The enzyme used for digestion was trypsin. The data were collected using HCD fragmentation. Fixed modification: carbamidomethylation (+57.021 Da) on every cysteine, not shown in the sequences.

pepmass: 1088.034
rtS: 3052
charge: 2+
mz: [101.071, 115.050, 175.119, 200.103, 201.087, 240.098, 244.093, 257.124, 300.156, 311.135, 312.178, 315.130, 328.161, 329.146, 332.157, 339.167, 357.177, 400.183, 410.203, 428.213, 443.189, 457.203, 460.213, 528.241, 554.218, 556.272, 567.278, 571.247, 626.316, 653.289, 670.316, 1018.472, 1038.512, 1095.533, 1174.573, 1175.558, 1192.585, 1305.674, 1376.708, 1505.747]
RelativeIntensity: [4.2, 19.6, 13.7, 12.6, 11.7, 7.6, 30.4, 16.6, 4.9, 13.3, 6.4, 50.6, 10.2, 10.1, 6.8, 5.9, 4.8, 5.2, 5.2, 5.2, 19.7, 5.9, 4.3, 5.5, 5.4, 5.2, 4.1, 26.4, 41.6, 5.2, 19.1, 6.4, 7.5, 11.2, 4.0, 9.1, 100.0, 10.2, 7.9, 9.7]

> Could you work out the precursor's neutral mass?
First m/z − 1.00728, then × 2: 2174.053 Da.

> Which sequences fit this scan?
(+43.01)-AEAQQVEALPGPSLDQWHR (99%)

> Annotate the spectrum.
101.07 [immonium Q], 115.05 [b1], 175.12 [y1], 200.10 [int AQ], 201.09 [int EA], 244.09 [b2], 257.12 [int QQ], 300.16 [int VEA], 311.14 [int EAQ-H2O], 312.18 [y2], 315.13 [b3], 328.16 [int AQQ], 329.15 [int EAQ], 339.17 [int PGPS], 357.18 [int QVE], 428.21 [int QVEA], 443.19 [b4], 457.20 [int EAQQ], 554.22 [b5-NH3], 567.28 [int PGPSLD], 571.25 [b5], 626.32 [y4], 653.29 [b6-NH3], 670.32 [b6], 1038.51 [y8], 1095.53 [y9], 1174.57 [y10-H2O], 1175.56 [y10-NH3], 1192.59 [y10], 1305.67 [y11], 1376.71 [y12], 1505.75 [y13]

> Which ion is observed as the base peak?
The identity of the m/z 1192.585 peak is y10: the last 10 residues (PGPSLDQWHR), charge 1+.

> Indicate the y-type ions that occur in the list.
y1, y2, y4, y8, y9, y10, y11, y12 and y13.

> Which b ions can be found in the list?
b1, b2, b3, b4, b5 and b6.